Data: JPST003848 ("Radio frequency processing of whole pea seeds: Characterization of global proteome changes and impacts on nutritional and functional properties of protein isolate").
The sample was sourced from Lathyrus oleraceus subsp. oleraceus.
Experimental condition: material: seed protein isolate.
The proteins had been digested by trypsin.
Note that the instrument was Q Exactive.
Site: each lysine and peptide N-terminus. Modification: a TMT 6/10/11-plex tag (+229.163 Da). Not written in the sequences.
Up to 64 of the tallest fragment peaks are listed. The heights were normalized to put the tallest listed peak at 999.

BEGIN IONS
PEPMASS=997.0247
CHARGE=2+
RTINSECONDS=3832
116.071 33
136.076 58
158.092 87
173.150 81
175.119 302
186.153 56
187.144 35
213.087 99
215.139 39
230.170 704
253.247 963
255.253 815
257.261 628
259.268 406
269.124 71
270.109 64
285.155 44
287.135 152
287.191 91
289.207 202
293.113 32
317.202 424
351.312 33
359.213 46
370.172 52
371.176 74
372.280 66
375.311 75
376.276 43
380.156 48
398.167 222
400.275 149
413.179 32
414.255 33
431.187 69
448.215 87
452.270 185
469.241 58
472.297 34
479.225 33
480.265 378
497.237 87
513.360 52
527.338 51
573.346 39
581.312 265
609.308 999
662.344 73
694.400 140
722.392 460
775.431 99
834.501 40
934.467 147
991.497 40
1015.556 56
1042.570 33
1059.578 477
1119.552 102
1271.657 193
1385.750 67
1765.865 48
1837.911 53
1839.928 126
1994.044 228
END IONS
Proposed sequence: SYELPDGQVITIGSER
Assignment confidence: 99%
Chemical formula: C84[13C]4H142N21[15N]O30
Calculated monoisotopic mass: 1992.0367 Da
Mass error: -0.9 ppm
Intensity explained: 57%
Bond coverage: 11 of 15
From protein: Actin (KIW84_015779, A0A9D5BRJ8)
Position in protein: 241-256
Species: Pisum sativum
Stretches of unproven order: P5-D6, T11-I12, G13-E15
Ion assignments: 136.076 = imm Y | 158.092 = y1-NH3 | 175.119 = y1 | 187.144 = internal-IT-CO | 213.087 = internal-PD | 215.139 = internal-IT | 230.170 = intact tag | 270.109 = internal-PDG | 285.155 = internal-GQV | 287.135 = y2-NH3 | 289.207 = a1 | 293.113 = internal-YE | 317.202 = b1 | 398.167 = internal-PDGQ | 431.187 = y4-NH3 | 448.215 = y4 | 452.270 = a2 | 480.265 = b2 | 497.237 = internal-PDGQV | 581.312 = a3 | 609.308 = b3 | 662.344 = y6 | 694.400 = a4 | 722.392 = b4 | 775.431 = y7 | 934.467 = b6 | 991.497 = b7 | 1059.578 = y10 | 1119.552 = b8 | 1271.657 = y12